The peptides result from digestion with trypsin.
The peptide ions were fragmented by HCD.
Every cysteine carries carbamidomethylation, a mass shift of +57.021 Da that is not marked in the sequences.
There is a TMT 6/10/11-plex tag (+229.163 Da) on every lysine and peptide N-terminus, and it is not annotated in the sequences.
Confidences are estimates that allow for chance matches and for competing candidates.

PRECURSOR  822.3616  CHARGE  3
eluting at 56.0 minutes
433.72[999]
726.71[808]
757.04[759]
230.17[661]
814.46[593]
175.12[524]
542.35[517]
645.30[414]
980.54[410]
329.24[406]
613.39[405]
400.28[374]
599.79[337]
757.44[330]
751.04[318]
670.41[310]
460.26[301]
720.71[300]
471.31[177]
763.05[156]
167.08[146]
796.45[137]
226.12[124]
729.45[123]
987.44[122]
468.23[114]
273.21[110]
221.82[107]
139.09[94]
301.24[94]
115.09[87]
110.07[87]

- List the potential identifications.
  VAAAAGSGPS[Phospho]PPCS[Phospho]PGHDRER [0.99]

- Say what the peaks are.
  175.12 → y1
460.26 → y3
433.72 → y7++
329.24 → b1
400.28 → b2
471.31 → b3
542.35 → b4
613.39 → b5
670.41 → b6
757.44 → b7
814.46 → b8
468.23 → y8-H3PO4++
645.30 → y11-H3PO4++
796.45 → b8-H2O
980.54 → b10-H3PO4
301.24 → a1
729.45 → a7
110.07 → imm(H)
230.17 → tag ion